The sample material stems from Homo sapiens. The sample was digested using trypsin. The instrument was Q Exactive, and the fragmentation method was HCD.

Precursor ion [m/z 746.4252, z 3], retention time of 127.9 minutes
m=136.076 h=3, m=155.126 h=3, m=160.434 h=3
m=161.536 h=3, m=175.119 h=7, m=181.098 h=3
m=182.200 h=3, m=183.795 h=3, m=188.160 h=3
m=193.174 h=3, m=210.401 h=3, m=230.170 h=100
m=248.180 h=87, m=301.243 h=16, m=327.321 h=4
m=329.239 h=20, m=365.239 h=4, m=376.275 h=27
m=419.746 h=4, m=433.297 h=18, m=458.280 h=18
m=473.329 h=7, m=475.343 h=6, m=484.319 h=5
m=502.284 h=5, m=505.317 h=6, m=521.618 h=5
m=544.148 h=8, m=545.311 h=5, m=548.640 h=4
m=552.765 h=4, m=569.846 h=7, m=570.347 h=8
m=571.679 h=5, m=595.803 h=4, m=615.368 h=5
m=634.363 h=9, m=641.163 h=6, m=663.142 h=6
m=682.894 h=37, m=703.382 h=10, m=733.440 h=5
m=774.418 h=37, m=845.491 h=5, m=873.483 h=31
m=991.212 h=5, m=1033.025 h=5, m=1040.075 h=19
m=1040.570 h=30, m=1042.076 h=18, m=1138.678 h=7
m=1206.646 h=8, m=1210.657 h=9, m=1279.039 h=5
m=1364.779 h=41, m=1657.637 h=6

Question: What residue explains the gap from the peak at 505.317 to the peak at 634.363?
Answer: With a residue mass of 129.043, glutamate (E) matches the gap of 129.046.

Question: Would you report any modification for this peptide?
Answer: Yes, it is modified: a TMT 6/10/11-plex tag on the N-terminus, a TMT 6/10/11-plex tag on K11 and a TMT 6/10/11-plex tag on K14.

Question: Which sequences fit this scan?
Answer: [TMT6plex]-VESTGAVPEFK[TMT6plex]EEK[TMT6plex] (firm, 99%)

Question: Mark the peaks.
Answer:
- 230.170: cleaved tag
- 301.243: a(1)+
- 329.239: b(1)+
- 376.275: y(1)+
- 458.280: b(2)+
- 505.317: y(2)+
- 545.311: b(3)+
- 569.846: y(5)++
- 570.347: y(5)++ isotope
- 634.363: y(3)+
- 682.894: y(7)++
- 703.382: b(5)+
- 774.418: b(6)+
- 845.491: a(7)+
- 873.483: b(7)+
- 1138.678: y(5)+
- 1364.779: y(7)+

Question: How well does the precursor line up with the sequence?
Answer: Calculated m/z 746.4259 implies an error of -1.0 ppm.

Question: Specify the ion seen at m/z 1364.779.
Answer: Identity of m/z 1364.779: y(7)+ - the last 7 residues (PEFKEEK), charge 1+.

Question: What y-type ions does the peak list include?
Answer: y1, y2, y3, y5 and y7.

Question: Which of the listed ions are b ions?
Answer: b1, b2, b3, b5, b6 and b7.